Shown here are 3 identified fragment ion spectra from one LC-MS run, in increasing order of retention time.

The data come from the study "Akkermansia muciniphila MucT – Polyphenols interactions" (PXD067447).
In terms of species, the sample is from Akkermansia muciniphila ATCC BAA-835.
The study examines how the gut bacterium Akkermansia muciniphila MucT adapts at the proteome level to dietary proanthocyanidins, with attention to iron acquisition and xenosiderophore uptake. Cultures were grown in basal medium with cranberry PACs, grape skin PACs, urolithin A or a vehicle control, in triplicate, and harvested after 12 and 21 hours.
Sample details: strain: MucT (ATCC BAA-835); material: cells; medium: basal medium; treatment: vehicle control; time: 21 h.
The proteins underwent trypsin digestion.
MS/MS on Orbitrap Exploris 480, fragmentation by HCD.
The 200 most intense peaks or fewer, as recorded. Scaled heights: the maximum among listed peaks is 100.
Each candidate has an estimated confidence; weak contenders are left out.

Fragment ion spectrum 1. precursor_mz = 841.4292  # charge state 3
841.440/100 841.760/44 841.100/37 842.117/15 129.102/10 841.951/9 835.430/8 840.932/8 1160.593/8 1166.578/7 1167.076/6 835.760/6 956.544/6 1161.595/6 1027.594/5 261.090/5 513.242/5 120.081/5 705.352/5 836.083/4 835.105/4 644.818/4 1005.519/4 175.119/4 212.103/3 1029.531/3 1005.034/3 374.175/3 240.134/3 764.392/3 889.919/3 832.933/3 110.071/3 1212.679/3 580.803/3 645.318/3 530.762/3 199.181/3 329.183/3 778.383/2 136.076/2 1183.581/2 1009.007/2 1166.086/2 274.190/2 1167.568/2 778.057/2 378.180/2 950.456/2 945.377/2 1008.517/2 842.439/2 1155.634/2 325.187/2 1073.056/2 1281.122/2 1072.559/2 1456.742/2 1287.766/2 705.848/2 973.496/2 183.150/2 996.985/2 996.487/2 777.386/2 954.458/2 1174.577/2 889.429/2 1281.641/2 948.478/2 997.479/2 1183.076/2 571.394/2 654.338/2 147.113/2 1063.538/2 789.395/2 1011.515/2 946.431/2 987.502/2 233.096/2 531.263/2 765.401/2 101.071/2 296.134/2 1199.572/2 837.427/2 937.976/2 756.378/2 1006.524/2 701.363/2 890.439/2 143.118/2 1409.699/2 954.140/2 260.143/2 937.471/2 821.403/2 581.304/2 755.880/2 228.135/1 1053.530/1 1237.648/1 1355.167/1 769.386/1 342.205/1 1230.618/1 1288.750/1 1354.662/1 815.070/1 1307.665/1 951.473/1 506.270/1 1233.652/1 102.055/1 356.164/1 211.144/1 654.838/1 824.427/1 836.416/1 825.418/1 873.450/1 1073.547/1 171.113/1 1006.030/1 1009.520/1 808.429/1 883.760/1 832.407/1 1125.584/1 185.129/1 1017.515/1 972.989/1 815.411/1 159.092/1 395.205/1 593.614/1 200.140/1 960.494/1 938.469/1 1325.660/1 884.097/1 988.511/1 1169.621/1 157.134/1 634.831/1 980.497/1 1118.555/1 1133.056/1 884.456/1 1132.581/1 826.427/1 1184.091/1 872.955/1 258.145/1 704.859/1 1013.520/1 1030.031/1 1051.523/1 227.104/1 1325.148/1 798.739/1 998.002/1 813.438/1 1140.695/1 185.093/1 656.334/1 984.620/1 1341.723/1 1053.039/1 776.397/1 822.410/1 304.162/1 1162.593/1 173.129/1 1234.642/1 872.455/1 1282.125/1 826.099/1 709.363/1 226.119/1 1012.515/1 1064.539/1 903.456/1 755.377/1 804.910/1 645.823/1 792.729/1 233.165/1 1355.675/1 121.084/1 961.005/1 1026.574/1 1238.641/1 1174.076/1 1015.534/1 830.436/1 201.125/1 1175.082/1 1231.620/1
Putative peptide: RPGSDLRYDLDITLEEAAKGCAK with an M+1 precursor (confidence 0.98)
Bonds covered: 13 of 22; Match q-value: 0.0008; Source protein: Chaperone protein DnaJ (dnaJ, B2UL09); Neutral mass: 2521.266 Da (M+1 peak)
Annotated peaks:
ion	m/z
y1	147.11
y4	378.18
y5	506.27
y8	777.39
y12	1233.65
y17^2	948.48
y18^2	1005.03
y22^2	1183.08
b5	513.24
b9^2	530.76
b11^2	644.82
b12^2	701.36
b14^2	808.43
b16^2	937.47
b17^2	972.99
b18^2	1008.52
b19^2	1072.56
y1-H2O	129.10
y2-H2O	200.14
y2-NH3	201.13
y22-H2O^2	1174.08
y22-NH3^2	1174.58
b19-H2O^2	1063.54
p-H2O^3	835.11
p-NH3^3	835.43
p^3	841.10
int LDI	342.21
E immonium	102.06
Y immonium	136.08
b9^2 isotope	531.26
b11^2 isotope	645.32
b11^2 2nd isotope	645.82
y8 isotope	778.38
p-NH3^3 isotope	835.76
p^3 isotope	841.44
b16^2 isotope	937.98
b17^2 isotope	973.50
b19^2 isotope	1073.06
y22-NH3^2 isotope	1175.08
y22^2 isotope	1183.58
y22^2 2nd isotope	1184.09

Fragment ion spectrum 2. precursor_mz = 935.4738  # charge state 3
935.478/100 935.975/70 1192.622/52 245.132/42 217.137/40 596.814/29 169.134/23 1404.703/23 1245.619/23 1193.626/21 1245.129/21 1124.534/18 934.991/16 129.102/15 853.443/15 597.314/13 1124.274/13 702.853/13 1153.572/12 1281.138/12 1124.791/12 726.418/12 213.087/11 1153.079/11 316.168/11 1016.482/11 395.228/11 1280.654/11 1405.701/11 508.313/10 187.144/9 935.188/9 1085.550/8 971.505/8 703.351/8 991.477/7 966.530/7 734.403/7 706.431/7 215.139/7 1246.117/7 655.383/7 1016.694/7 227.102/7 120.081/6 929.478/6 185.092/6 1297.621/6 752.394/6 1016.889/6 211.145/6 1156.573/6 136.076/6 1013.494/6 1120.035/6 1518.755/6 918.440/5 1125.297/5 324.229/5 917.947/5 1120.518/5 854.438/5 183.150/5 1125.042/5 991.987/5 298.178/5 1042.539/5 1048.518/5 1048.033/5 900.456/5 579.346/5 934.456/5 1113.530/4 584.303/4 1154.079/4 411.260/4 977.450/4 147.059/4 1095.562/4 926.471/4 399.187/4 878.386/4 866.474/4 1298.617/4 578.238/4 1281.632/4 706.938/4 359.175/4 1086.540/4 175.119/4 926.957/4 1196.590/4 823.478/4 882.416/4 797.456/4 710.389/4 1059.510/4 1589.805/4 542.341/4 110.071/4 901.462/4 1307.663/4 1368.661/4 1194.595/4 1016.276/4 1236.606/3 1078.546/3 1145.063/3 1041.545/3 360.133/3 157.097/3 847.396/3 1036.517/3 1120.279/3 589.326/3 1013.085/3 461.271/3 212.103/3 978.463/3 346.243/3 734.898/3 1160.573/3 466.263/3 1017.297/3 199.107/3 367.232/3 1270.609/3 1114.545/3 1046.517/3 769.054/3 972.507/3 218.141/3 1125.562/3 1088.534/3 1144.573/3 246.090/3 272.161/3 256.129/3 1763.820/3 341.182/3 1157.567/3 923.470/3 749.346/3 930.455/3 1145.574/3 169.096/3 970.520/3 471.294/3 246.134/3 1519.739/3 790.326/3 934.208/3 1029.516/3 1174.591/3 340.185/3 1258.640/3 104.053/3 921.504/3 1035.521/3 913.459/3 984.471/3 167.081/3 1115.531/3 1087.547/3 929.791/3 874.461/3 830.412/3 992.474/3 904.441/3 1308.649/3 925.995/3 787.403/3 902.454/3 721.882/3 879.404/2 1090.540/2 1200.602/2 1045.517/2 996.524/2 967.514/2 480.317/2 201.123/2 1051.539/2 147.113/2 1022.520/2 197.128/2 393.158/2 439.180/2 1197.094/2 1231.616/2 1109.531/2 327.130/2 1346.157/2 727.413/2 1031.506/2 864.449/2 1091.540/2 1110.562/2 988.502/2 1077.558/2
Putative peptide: LMAPSPIIFAC[Propionamide]ANPDPEITYQDAKK (confidence 0.85); else anything else (confidence 0.15)
Bonds covered: 22 of 24; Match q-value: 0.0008; Source protein: Malate dehydrogenase (Oxaloacetate-decarboxylating) (NADP(+)) (Amuc_2106, B2UPN7); Neutral mass: 2803.400 Da
Annotated peaks:
ion	m/z
y1	147.11
y3	346.24
y4	461.27
y5	589.33
y6	752.39
y7	853.44
y8	966.53
y9	1095.56
y10	1192.62
y10^2	596.81
y11	1307.66
y12	1404.70
y12^2	702.85
y13	1518.76
y14	1589.81
y15	1763.82
y15^2	882.42
y16^2	917.95
y17^2	991.48
y18^2	1048.03
y20^2	1153.08
y21^2	1196.59
y22^2	1245.13
y23^2	1280.65
y24^2	1346.16
b2	245.13
b3	316.17
b7	710.39
b8	823.48
y1-H2O	129.10
y9-H2O	1077.56
y9-NH3	1078.55
y10-H2O	1174.59
y20-NH3^2	1144.57
y22-NH3^2	1236.61
a2	217.14
p-H2O^3	929.48
p-NH3^3	929.79
p^3	935.48
int PS-CO	157.10
int PS-H2O	167.08
int AP	169.10
int PI-CO	183.15
int PS	185.09
int IT-CO	187.14
int IT-H2O	197.13
int PE-CO	199.11
int PI	211.15
int NP	212.10
int PD	213.09
int IT	215.14
int PE	227.10
int AC[Propionamide]	246.09
int APS	256.13
int SPI	298.18
int PII	324.23
int NPD	327.13
int PEI	340.19
int C[Propionamide]AN	360.13
int FAC[Propionamide]	393.16
int PSPI	395.23
int SPII	411.26
int PDPE	439.18
int PIIF	471.29
int PSPII	508.31
int PSPIIF	655.38
M immonium	104.05
F immonium	120.08
Y immonium	136.08
a2 isotope	218.14
b2 isotope	246.13
y10^2 isotope	597.31
y12^2 isotope	703.35
y17^2 isotope	991.99
y20^2 isotope	1153.57
y20^2 2nd isotope	1154.08
y10 isotope	1193.63
y21^2 isotope	1197.09
y12 isotope	1405.70

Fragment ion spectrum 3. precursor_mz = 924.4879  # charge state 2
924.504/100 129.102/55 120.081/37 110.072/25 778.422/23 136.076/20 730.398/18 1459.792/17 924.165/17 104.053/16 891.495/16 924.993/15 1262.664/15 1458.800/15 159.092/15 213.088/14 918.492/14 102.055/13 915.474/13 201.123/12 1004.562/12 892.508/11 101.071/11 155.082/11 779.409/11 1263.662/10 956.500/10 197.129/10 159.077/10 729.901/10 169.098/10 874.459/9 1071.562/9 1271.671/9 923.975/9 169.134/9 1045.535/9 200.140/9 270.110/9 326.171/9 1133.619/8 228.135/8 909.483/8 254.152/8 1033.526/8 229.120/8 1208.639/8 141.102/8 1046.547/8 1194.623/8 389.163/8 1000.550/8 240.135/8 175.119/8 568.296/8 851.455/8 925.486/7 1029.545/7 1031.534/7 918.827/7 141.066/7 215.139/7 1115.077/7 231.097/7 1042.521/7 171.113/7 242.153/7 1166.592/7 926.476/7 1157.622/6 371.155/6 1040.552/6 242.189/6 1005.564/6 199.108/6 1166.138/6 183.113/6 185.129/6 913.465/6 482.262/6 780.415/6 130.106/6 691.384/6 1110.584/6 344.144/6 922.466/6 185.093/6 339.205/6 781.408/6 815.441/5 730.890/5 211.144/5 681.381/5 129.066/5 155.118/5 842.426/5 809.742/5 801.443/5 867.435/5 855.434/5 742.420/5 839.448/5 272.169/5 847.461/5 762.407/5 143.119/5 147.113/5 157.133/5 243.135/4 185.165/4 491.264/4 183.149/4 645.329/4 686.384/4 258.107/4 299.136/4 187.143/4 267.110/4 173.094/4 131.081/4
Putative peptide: GTETPVEELISTVAAAMK with an M+1 precursor (confidence 0.90)
Bonds covered: 11 of 17; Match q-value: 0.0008; Source protein: Small ribosomal subunit protein bS6 (rpsF, B2UL25); Neutral mass: 1846.961 Da (M+1 peak)
Annotated peaks:
ion	m/z
y1	147.11
y5	491.26
y7	691.38
y8	778.42
y9	891.50
y10	1004.56
y11	1133.62
y12	1262.66
y13^2	681.38
y14	1458.80
y14^2	729.90
b2	159.08
b4	389.16
y1-H2O	129.10
y9-NH3	874.46
b2-H2O	141.07
b3-H2O	270.11
b4-H2O	371.16
a2	131.08
p-NH3^2	915.47
p^2	923.98
int PVE	326.17
int PVEEL	568.30
E immonium	102.06
M immonium	104.05
y1-H2O isotope	130.11
y14^2 isotope	730.40
y10 isotope	1005.56
y12 isotope	1263.66
y14 isotope	1459.79